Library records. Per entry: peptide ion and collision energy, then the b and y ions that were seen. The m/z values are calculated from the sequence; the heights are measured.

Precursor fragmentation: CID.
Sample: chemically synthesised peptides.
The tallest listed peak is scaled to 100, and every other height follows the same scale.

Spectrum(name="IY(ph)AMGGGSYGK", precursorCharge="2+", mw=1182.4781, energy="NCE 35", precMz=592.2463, moz=[827.372, 625.294, 357.121, 428.158, 756.334, 559.199, 1070.401, 568.273, 511.251, 367.198, 616.220, 204.134, 454.230, 673.242, 1037.380, 284.640, 535.704, 730.263, 817.295, 980.358], relInt=[100, 67, 55, 43, 34, 25, 19, 18, 6, 5, 5, 3, 3, 3, 3, 2, 2, 2, 2, 2], ion=["y9", "y7", "b2", "b3", "y8", "b4", "y10", "y6", "y5", "y3", "b5", "y2", "y4", "b6", "b10", "y6++", "y10++", "b7", "b8", "b9"])

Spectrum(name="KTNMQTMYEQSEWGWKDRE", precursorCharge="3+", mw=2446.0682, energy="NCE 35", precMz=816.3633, moz=[1159.994, 1109.470, 790.384, 922.899, 976.464, 1072.464, 547.283, 986.928, 488.735, 733.363, 806.855, 1052.449, 304.162, 660.802, 872.375, 1192.538, 419.188, 725.323, 835.380, 1127.486, 596.773, 998.443, 1105.506, 1471.619, 857.864, 553.257, 603.292, 671.792, 704.340, 1255.545, 1320.597, 395.696, 475.233, 736.313, 829.353, 1449.639, 344.193, 367.185, 418.194, 499.725, 564.247, 628.276, 1014.951, 1342.577, 1612.703, 1657.698, 1714.720], relInt=[100, 59, 56, 34, 34, 23, 22, 21, 20, 20, 20, 20, 18, 15, 15, 15, 12, 11, 11, 11, 10, 10, 10, 8, 7, 6, 5, 5, 5, 5, 5, 4, 4, 3, 3, 3, 2, 2, 2, 2, 2, 2, 2, 2, 2, 2, 1], ion=["y18++", "y17++", "y6", "y14++", "y7", "b17++", "y4", "y15++", "y7++", "y5", "y12++", "y16++", "y2", "y10++", "y13++", "y9", "y3", "y11++", "b7", "b9", "y9++", "b8", "y8", "b12", "b14++", "y8++", "b5", "b11++", "b6", "b10", "y10", "y6++", "b4", "b12++", "b13++", "y11", "b3", "y5++", "b7++", "b8++", "b9++", "b10++", "b16++", "b11", "y12", "b13", "b14"])

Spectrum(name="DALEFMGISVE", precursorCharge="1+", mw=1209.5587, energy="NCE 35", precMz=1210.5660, moz=[877.412, 964.444, 1063.513, 764.328, 707.307, 635.307, 782.375, 1024.502], relInt=[100, 22, 20, 17, 9, 6, 6, 1], ion=["b8", "b9", "b10", "b7", "b6", "y6", "y7", "y9"])

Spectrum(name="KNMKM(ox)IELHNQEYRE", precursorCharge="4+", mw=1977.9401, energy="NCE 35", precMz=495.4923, moz=[617.622, 596.267, 467.225, 665.823, 419.688, 544.760, 571.296, 609.281, 461.901, 579.608, 628.318, 724.326, 381.704, 446.225, 502.281, 535.928, 739.341, 243.145, 838.369, 304.162, 488.218, 649.316, 803.388, 148.060, 251.644, 362.667, 374.186, 444.218, 504.915, 692.347, 325.162, 335.514, 559.269], relInt=[100, 46, 34, 31, 29, 29, 25, 18, 16, 16, 12, 12, 7, 7, 7, 7, 7, 6, 6, 4, 4, 4, 4, 3, 3, 3, 3, 3, 3, 3, 1, 1, 1], ion=["y14+++", "y4", "y3", "y10++", "y6++", "y8++", "b9++", "y9++", "b11+++", "y13+++", "b10++", "y5", "b6++", "b7++", "b4", "y12+++", "y11++", "b2", "y6", "y2", "y7++", "b5", "y12++", "y1", "b4++", "y5++", "b3", "y10+++", "b12+++", "b11++", "b5++", "b8+++", "b13+++"])